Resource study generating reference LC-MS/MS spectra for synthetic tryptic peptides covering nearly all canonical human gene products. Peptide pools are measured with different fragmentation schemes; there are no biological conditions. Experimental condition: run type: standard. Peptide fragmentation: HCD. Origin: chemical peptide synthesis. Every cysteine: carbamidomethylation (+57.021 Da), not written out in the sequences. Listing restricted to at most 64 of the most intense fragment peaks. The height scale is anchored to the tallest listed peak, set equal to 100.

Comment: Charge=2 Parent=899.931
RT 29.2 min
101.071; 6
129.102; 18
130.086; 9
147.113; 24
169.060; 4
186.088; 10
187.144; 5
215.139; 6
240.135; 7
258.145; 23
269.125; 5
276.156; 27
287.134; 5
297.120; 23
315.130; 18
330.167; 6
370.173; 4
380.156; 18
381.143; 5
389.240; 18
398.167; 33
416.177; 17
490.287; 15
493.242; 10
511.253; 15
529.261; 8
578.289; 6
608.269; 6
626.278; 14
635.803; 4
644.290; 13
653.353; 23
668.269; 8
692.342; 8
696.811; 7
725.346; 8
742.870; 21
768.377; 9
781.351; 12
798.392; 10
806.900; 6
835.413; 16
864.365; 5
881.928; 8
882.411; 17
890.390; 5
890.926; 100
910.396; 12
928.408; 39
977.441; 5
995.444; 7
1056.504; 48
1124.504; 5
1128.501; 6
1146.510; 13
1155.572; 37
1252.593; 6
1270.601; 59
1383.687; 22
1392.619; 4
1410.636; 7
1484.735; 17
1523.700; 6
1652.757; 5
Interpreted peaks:
890.926: prec-H2O²⁺
1270.601: y10
1056.504: y8
928.408: y7
1155.572: y9
398.167: b4-H2O
276.156: y2
147.113: y1
653.353: y5
297.120: b3-H2O
258.145: y2-H2O
1383.687: y11
742.870: y12²⁺
389.240: y3
129.102: y1-H2O
315.130: b3
1484.735: y12
416.177: b4
835.413: y14²⁺
490.287: y4
511.253: b5-H2O
626.278: b6-H2O
644.290: b6
1146.510: b10
910.396: y7-H2O
186.088: int. GQ
798.392: y13-NH3²⁺
130.086: y1-NH3
768.377: y6
692.342: y11²⁺
725.346: b7-H2O
529.261: b5
696.811: b12-H2O²⁺
806.900: y13²⁺
578.289: y9²⁺
1252.593: y10-H2O
1128.501: b10-H2O
1523.700: b13
215.139: int. TL
101.071: Q immonium
330.167: int. TLD
187.144: int. TL-CO
287.134: a3
1652.757: b14
635.803: y10²⁺
169.060: b2-H2O
1392.619: b12-H2O
Candidates: {"EGQTLDVKCDYTLEK": "99%"}
Formula: C76H123N19O29S
Calculated mass: 1797.8455 Da
Bonds covered: 14 of 14
Measured neutral mass: 1797.847 Da
Order not fixed by the main ion series: none